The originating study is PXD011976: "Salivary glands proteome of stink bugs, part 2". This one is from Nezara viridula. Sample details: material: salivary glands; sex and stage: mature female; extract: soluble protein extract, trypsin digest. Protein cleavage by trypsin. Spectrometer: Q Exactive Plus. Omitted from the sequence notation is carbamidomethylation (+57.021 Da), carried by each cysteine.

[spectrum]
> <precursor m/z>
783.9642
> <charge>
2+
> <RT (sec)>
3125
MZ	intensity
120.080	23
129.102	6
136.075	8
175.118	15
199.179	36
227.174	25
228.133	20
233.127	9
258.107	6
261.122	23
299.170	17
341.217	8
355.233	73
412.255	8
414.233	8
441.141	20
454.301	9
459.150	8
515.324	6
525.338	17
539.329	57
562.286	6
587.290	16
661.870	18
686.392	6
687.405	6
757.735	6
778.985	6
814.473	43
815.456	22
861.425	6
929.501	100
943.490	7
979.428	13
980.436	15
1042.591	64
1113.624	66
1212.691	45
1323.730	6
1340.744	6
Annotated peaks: 175.12 -> y1 +R | 515.32 -> y4 +NIL | 814.47 -> y7 +GLE | 929.50 -> y8 +N(deam) | 1042.59 -> y9 +L | 1113.62 -> y10 +A | 1212.69 -> y11 +V | 1340.74 -> y12 +Q | 227.17 -> b2 +II | 355.23 -> b3 +Q | 454.30 -> b4 +V | 525.34 -> b5 +A | 1323.73 -> y12-NH3 | 661.87 -> y12-H2O(2+) | 199.18 -> a2 | 228.13 -> int QV | 299.17 -> int QVA | 341.22 -> int IQV | 412.26 -> int IQVA
Top candidate: IIQVALN(deam)GLENILR, fairly confident, 95%
Formula: C70H123N19O21; Theoretical neutral mass: 1565.9141 Da; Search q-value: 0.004; From protein: Importin subunit alpha (NEZAVI_LOCUS15471, A0A9P0HTE8); Location: 423-436; Protein's organism: Nezara viridula; Measured neutral mass: 1565.914 Da